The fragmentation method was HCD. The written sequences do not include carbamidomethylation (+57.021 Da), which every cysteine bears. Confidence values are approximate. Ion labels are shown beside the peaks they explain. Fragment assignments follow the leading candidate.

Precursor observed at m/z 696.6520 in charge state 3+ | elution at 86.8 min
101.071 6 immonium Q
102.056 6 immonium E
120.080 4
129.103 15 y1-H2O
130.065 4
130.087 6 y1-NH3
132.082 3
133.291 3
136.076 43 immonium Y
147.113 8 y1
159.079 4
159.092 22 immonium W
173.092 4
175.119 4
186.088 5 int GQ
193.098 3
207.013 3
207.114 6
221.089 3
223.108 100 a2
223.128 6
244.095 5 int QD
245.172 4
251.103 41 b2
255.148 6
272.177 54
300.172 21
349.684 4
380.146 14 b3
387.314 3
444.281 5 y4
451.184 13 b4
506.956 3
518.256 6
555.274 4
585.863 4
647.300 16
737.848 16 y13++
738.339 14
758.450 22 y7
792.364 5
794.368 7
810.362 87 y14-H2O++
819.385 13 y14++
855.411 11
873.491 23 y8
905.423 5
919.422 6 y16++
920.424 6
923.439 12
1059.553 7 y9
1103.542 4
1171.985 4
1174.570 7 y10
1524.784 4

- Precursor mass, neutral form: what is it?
  2086.934 Da, i.e. (m/z − 1.00728) × 3.

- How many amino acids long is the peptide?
  A total of 18 residues.

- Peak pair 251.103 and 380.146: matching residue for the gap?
  With a residue mass of 129.043, glutamate (E) matches the gap of 129.043.

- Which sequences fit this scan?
  #1 SYEAYGQDDWN[Deamidated]GTRPSLK, probability 99%

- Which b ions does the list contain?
  b2, b3 and b4.

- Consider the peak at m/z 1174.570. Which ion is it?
  Peak at m/z 1174.570, assigned y10: the last 10 residues (DWNGTRPSLK), charge 1+.

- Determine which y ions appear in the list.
  y1, y4, y7, y8, y9, y10, y13, y14 and y16.